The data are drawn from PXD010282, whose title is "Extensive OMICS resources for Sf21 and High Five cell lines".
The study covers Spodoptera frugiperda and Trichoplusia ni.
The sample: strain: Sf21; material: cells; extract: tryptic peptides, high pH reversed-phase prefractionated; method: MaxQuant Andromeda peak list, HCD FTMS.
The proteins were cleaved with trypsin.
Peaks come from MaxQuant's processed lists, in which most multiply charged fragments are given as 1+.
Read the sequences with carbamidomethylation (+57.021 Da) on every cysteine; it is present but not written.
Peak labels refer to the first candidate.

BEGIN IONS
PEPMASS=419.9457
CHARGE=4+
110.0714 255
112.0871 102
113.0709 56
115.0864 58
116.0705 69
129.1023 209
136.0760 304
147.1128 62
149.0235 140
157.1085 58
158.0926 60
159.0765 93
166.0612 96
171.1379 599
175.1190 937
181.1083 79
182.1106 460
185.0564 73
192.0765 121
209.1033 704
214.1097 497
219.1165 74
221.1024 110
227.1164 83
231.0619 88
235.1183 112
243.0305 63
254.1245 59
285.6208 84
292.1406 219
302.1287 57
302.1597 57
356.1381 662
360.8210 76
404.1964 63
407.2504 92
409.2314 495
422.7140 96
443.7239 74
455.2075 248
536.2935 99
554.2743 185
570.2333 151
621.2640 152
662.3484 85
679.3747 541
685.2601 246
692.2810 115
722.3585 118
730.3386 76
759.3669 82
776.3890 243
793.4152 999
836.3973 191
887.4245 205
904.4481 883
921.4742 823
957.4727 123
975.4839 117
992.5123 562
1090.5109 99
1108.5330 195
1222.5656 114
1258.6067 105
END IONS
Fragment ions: {"175.1190": "y1", "409.2314": "y3", "679.3747": "y5", "793.4152": "y6", "921.4742": "y7", "992.5123": "y8", "554.2743": "y9++", "1222.5656": "y10", "209.1033": "b2", "356.1381": "b3", "455.2075": "b4", "570.2333": "b5", "285.6208": "b5++", "685.2601": "b6", "157.1085": "y1-H2O", "158.0926": "y1-NH3", "662.3484": "y5-NH3", "776.3890": "y6-NH3", "904.4481": "y7-NH3", "975.4839": "y8-NH3", "1090.5109": "y9-NH3", "292.1406": "b3-CH4SO", "621.2640": "b6-CH4SO", "181.1083": "a2", "231.0619": "internal-DD", "235.1183": "internal-PH", "110.0714": "H immonium", "112.0871": "R-NH3 immonium"}
Plausible peptides:
  AHM[Oxidation]VDDAQNNRPHR: 0.99
Elemental formula: C66H105N27O23S | Precursor mass error: -3.6 ppm | Intensity explained: 65% | Bond coverage: 10 of 13 | Residues whose order the peaks leave open: A1-H2, N10-R11, P12-H13